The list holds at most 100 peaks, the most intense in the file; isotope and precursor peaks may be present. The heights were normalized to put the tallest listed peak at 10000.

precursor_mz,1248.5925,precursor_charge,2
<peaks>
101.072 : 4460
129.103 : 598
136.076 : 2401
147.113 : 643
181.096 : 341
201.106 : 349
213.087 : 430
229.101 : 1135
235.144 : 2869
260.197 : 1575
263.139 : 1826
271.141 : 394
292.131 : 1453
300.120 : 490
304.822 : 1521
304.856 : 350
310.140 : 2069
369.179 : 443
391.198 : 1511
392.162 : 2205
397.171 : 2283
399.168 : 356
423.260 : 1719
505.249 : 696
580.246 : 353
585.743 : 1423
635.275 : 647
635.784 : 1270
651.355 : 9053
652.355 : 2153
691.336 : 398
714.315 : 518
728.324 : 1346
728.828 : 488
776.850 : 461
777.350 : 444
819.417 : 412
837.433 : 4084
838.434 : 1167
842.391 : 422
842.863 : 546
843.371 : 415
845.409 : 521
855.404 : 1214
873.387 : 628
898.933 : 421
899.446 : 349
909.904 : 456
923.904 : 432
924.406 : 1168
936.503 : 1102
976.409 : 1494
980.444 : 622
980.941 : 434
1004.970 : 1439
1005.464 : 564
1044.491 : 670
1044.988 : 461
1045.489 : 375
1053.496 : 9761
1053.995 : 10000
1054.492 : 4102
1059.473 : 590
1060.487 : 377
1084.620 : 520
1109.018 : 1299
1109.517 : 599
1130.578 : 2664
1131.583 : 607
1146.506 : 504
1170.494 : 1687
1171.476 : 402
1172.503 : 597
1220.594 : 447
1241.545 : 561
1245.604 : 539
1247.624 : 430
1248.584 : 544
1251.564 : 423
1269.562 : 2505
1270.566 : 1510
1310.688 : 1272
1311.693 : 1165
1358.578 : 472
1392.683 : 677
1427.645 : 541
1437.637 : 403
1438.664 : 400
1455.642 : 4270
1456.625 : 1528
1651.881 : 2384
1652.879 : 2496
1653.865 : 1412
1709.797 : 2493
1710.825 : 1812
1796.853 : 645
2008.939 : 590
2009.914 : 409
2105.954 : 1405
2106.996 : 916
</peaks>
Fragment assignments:
147.113 → y1 +K
260.197 → y2 +L
423.260 → y3 +Y
651.355 → y5 +PM
837.433 → y6 +W
936.503 → y7 +V
1130.578 → y9 +GH
1245.604 → y10 +D
1392.683 → y11 +F
1709.797 → y14 +PGY
855.404 → y14^2
1796.853 → y15 +S
898.933 → y15^2
2008.939 → y17 +PD
1004.970 → y17^2
2105.954 → y18 +P
1053.496 → y18^2
263.139 → b2 +VY
391.198 → b3 +Q
1251.564 → b11
129.103 → y1-18
1044.491 → y18-18^2
1109.018 → y19-17^2
924.406 → b9-17
235.144 → a2
1248.584 → prec^2
201.106 → PM-28 internal
213.087 → PD internal
229.101 → PM internal
292.131 → YQ internal
300.120 → PDS internal
310.140 → PPD internal
392.162 → PMY internal
397.171 → PPDS internal
505.249 → PMYL internal
101.072 → immonium Q
136.076 → immonium Y
652.355 → y5 M+1
838.434 → y6 M+1
1005.464 → y17^2 M+1
1044.988 → y18-18^2 M+1
1045.489 → y18-18^2 M+2
1053.995 → y18^2 M+1
1054.492 → y18^2 M+2
1109.517 → y19-17^2 M+1
1131.583 → y9 M+1
Best match: VYQPPDSPGYFDGHVWPMYLK, 0.99
Calculated mass: 2495.1620 Da
Intensity explained: 65%
Source protein: Nicotinamide riboside kinase 1 (NMRK1, Q9NWW6)
Residues: 133-153
Taxon: Homo sapiens

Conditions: The sample analysed here came from Homo sapiens. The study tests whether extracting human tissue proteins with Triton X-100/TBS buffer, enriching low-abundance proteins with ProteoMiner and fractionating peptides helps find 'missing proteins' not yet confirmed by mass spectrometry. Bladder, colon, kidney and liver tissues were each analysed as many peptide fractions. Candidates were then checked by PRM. The sample: material: liver tissue; method: LC-MS/MS, Q Exactive HF. The proteins were cleaved with trypsin. The peptide ions were fragmented by HCD.